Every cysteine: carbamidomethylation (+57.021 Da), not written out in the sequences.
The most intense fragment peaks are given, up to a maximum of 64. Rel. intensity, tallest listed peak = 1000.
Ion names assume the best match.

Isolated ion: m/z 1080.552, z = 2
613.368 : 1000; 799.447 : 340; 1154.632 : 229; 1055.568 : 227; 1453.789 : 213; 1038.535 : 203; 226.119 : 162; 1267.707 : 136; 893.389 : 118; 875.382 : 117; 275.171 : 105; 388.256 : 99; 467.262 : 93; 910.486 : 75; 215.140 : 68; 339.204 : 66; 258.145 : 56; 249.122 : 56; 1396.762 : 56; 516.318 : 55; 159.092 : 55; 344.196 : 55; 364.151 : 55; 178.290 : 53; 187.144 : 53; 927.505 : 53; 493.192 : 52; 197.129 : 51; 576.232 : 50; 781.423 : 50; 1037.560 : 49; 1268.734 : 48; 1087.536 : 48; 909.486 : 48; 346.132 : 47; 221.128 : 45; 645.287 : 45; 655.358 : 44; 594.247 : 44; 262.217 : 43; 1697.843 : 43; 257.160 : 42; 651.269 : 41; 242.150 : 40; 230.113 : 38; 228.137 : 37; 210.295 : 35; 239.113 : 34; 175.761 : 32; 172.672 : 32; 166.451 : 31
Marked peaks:
y5 613.368
y6 799.447
y9 1154.632
y8 1055.568
y12 1453.789
y8-NH3 1038.535
internal PQ 226.119
y10 1267.707
b8 893.389
b8-H2O 875.382
y2 275.171
y3 388.256
internal PQIQ 467.262
y7-NH3 910.486
b2 215.140
internal PQI 339.204
y2-NH3 258.145
internal TF 249.122
y11 1396.762
y4 516.318
imm. W 159.092
b3-H2O 344.196
internal FTD 364.151
a2 187.144
y7 927.505
internal FTDE 493.192
b2-H2O 197.129
b10-H2O 1087.536
internal TF-CO 221.128
y14 1697.843
y2-H2O 257.160
internal QI 242.150
Top hit: ITFTDEGELVQQWPQIQK
P(correct): 0.99
Mods: none; Molecular formula: C98H150N24O31; Calculated monoisotopic mass: 2159.0899 Da; Matched intensity: 84%; Bonds covered: 13 of 17; Measured neutral mass: 2159.089 Da

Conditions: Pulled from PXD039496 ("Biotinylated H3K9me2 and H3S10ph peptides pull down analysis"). The biological material was derived from Mus musculus. Sample details: strain: EGFP-SSC cell line; material: spermatogonial stem cell lysate; time: 48 h differentiation co-culture; extract: biotin-streptavidin peptide pull-down, on-bead digest. The protease used was trypsin. The instrument used was Orbitrap Fusion Lumos. Processing: isotope clusters collapsed and converted to charge 1; other peaks left as measured.